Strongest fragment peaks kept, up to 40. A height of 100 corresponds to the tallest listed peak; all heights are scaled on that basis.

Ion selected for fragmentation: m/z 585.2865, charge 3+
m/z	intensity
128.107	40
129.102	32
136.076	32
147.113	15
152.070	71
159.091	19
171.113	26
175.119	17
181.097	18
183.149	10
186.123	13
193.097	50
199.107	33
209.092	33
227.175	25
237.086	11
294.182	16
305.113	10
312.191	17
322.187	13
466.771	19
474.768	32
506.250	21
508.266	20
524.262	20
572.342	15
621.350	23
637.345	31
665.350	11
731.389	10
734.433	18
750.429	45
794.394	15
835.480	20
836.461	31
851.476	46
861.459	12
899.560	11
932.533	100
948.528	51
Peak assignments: 147.113 = y1, 665.350 = y5, 794.394 = y6, 129.102 = y1-H2O, 128.107 = a1, 159.091 = imm W
Best match: (+42.01)-IHPEPGTWEEFLEK, outside chance, 35%

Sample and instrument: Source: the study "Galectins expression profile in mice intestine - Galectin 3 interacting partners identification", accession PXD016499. This sample is of Mus musculus origin. Enzyme: trypsin. Note that fragmentation was by HCD.